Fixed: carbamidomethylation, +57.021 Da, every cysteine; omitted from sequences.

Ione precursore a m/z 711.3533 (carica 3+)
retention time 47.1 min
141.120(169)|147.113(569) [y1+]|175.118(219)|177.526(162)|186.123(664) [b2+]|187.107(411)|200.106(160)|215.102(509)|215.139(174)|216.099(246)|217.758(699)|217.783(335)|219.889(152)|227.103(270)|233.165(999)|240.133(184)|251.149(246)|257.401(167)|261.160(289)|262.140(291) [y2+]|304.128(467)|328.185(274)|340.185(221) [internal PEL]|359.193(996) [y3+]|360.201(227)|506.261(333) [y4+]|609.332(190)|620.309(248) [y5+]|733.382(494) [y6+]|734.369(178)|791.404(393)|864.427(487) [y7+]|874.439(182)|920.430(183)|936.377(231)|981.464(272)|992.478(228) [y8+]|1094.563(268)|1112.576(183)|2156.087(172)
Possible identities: {"GKPELQNSASQQMLNFPDK": "firm, 99%"}
PTMs: none
Precursor mass error: +0.6 ppm
Matched intensity: 34%
Bond coverage: 9 of 18
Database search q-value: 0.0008
From protein: SWI/SNF related, matrix associated, actin dependent regulator of chromatin subfamily c member 2 (SMARCC2, A0A3Q1LVW2)
Protein's organism: Bos taurus
Order not fixed by the main ion series: G1-K2, P3-Q11

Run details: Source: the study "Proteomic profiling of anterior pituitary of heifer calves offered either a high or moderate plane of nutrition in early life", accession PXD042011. Material from Bos taurus was analysed. Recorded for this sample: material: anterior pituitary; time: 21 weeks of age. Digestion protease: trypsin. Run on Q Exactive HF, fragmented with HCD.